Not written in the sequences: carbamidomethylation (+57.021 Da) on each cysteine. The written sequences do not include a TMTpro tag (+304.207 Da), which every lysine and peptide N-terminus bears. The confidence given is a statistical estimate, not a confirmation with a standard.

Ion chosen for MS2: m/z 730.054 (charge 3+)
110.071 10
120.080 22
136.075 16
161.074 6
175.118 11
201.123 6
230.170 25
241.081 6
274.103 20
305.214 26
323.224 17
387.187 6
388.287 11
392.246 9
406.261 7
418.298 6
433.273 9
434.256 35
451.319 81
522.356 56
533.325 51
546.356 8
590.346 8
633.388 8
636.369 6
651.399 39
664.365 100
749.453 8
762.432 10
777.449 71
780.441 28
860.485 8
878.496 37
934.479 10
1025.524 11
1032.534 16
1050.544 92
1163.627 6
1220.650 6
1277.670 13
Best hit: EVMLTGDLGGMEEAK
Conf.: 99%
Chemical formula: C81[13C]14H160N18[15N]4O31S2; Calculated mass: 2187.1412 Da; Cleavages seen: 13 of 14; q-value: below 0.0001; Protein: Fibronectin type III domain-containing protein 3B (Fndc3b, Q6NWW9); Protein positions: 1157-1171; Organism: Mus musculus; Measured neutral mass: 2187.140 Da
Identified fragments:
110.071 10 (n/a)
120.080 22 (n/a)
136.075 16 (n/a)
161.074 6 (n/a)
175.118 11 (n/a)
201.123 6 (n/a)
230.170 25 (n/a)
241.081 6 (n/a)
274.103 20 (int. TGD)
305.214 26 (intact tag)
323.224 17 (n/a)
387.187 6 (int. LTGD)
388.287 11 (n/a)
392.246 9 (n/a)
406.261 7 (a1+)
418.298 6 (n/a)
433.273 9 (n/a)
434.256 35 (b1+)
451.319 81 (y1+)
522.356 56 (y2+)
533.325 51 (b2+)
546.356 8 (n/a)
590.346 8 (n/a)
633.388 8 (y3-H2O+)
636.369 6 (a3+)
651.399 39 (y3+)
664.365 100 (b3+)
749.453 8 (a4+)
762.432 10 (y4-H2O+)
777.449 71 (b4+)
780.441 28 (y4+)
860.485 8 (b5-H2O+)
878.496 37 (b5+)
934.479 10 (n/a)
1025.524 11 (y7+)
1032.534 16 (b7-H2O+)
1050.544 92 (b7+)
1163.627 6 (b8+)
1220.650 6 (b9+)
1277.670 13 (b10+)

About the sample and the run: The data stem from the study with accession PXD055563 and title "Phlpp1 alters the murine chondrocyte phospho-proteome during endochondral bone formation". Sample species: Mus musculus. The sample: material: chondrocytes; extract: total protein (unenriched); fraction: 09. Digestion protease: trypsin. Recorded on Orbitrap Fusion Lumos.